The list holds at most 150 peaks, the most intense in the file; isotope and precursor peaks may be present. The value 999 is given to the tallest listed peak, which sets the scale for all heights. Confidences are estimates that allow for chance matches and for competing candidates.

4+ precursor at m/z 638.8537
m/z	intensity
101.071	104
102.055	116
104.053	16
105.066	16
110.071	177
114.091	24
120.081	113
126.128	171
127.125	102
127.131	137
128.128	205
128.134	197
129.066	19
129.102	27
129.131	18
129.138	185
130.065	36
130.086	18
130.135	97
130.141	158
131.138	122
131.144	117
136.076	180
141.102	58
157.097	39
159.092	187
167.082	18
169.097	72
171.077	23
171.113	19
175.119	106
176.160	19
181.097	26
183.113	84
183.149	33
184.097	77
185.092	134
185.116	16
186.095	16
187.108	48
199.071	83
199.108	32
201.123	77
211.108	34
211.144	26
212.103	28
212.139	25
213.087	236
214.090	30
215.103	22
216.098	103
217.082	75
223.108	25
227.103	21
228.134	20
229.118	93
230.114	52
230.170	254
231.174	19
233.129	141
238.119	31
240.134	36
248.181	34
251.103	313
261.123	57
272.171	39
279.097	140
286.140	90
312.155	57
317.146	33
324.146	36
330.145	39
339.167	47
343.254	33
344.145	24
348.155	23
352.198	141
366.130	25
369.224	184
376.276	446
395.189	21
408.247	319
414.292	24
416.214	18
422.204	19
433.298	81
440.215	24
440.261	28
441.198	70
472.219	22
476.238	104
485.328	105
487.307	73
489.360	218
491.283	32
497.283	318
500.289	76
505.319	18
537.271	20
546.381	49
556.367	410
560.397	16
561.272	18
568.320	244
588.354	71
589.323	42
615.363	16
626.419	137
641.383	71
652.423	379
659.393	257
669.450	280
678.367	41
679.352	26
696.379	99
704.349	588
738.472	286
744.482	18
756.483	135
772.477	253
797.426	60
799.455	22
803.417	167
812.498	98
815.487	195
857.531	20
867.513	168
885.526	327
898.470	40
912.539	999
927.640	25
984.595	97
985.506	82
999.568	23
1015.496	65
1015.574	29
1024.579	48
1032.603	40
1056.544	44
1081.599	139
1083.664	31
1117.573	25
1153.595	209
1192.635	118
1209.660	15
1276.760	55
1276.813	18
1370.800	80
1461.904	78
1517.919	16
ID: (tmt)-LAAAISEVVSQTPASTTQAGAPPR, 99%
Modifications: a TMT 6/10/11-plex tag on the N-terminus | Elemental formula: C107[13C]4H187N30[15N]O37 | Calculated mass: 2551.3809 Da | Share of listed intensity explained: 38% | From protein: Calpastatin (CAST, P20810) | Protein positions: 535-558 | Protein's organism: Homo sapiens | Precursor neutral mass: 2551.386 Da | Stretches of unproven order: S10-T12
What each peak is: 101.071 (imm. Q), 102.055 (imm. E), 126.128 (tag reporter), 127.125 (tag reporter), 127.131 (tag reporter), 128.128 (tag reporter), 128.134 (tag reporter), 129.131 (tag reporter), 129.138 (tag reporter), 130.135 (tag reporter), 130.141 (tag reporter), 131.138 (tag reporter), 131.144 (tag reporter), 175.119 (y_1), 185.116 (y_3²⁺), 230.170 (tag ion), 231.174 (tag ion M+1), 272.171 (y_2), 317.146 (internal SQT), 343.254 (b_1), 352.198 (y_3-NH3), 369.224 (y_3), 414.292 (b_2), 416.214 (internal VSQT), 440.261 (y_4), 485.328 (b_3), 497.283 (y_5), 556.367 (b_4), 568.320 (y_6), 669.450 (b_5), 679.352 (y_7-NH3), 696.379 (y_7), 738.472 (b_6-H2O), 756.483 (b_6), 797.426 (y_8), 857.531 (a_7), 867.513 (b_7-H2O), 885.526 (b_7), 898.470 (y_9), 984.595 (b_8), 985.506 (y_10), 1056.544 (y_11), 1083.664 (b_9), 1153.595 (y_12)

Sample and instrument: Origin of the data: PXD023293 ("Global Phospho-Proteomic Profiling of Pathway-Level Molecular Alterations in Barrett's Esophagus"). Origin (species): Homo sapiens. Protease used: trypsin. What were the spectra measured on? Q Exactive HF-X. The software merged each recognised isotope cluster into one peak at charge 1.